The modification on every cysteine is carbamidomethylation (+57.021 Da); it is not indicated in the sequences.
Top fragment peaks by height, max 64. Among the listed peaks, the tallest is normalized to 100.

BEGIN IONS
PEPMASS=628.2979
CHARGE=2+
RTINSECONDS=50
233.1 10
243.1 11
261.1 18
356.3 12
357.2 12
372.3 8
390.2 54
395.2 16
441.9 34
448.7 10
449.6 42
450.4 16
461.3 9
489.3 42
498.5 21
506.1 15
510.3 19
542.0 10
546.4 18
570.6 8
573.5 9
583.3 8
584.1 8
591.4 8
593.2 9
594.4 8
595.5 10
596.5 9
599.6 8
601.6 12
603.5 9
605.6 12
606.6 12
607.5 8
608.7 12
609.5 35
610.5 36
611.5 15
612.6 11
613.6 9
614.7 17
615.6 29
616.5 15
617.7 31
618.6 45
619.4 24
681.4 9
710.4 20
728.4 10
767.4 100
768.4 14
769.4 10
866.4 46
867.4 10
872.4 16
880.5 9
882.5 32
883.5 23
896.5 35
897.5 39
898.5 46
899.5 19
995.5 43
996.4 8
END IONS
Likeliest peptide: (+26.02)-YAEVGSIDYGR - 80%
Neutral mass: 1254.581 Da
Matched peaks:
395.2,y3
510.3,y4
710.4,y6
767.4,y7
866.4,y8
995.5,y9
261.1,b2
390.2,b3
489.3,b4
546.4,b5
243.1,b2-H2O
372.3,b3-H2O
728.4,b7-H2O
233.1,a2
461.3,a4
768.4,y7 iso1
867.4,y8 iso1
996.4,y9 iso1

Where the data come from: Proteins were cut into peptides with trypsin. Recorded on LTQ Orbitrap Velos. Fragment m/z values are accurate only to about 0.5.